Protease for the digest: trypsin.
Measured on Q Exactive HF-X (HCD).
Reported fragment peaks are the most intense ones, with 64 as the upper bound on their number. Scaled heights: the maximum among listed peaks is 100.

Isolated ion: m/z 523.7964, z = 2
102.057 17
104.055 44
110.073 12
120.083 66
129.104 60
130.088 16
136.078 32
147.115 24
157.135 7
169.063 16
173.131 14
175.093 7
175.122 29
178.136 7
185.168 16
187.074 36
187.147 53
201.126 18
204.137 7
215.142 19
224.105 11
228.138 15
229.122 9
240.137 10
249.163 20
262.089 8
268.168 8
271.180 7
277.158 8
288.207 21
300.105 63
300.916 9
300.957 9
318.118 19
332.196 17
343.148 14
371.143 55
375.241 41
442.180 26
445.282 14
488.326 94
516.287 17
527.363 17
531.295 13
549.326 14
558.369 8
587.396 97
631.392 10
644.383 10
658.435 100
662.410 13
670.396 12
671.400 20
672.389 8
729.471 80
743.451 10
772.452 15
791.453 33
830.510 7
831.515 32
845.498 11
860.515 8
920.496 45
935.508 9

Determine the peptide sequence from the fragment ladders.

For precursor m/z 523.7964 and charge 2+: neutral mass 1045.578 Da.

y series read C-terminus first; origin at water plus a proton (19.018):
y1 175.122: +156.104 = R
y2 288.207: +113.085 = L/I
y3 375.241: +87.034 = S
y4 488.326: +113.085 = L/I
y5 587.396: +99.070 = V
y6 658.435: +71.039 = A
y7 729.471: +71.036 = A
y8 860.515: +131.044 = M
Taking the last y ion from MH+ leaves 186.07 = possibly W, or A + D, or E + G

The b ions, taken from the N-terminus, build up from a proton (1.007):
b(n) 187.074: +186.067 = possibly W, or A + D, or E + G
b(n) 318.118: +131.044 = M

These steps get as far as [gap 186.067]MAAVLSLR, leaving the gaps open. Each L may be isoleucine.

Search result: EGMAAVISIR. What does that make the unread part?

186.067 = EG (calculated 186.064)
The peptide's calculated mass is 1045.559 Da.

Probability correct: 0.99
Ions assigned: 102.057 a1, 104.055 immonium M, 169.063 b2-H2O, 173.131 internal IS-CO, 175.122 y1, 187.074 b2, 201.126 internal IS, 271.180 y2-NH3, 288.207 y2, 300.105 b3-H2O, 318.118 b3, 371.143 b4-H2O, 375.241 y3, 442.180 b5-H2O, 488.326 y4, 587.396 y5, 658.435 y6, 729.471 y7, 860.515 y8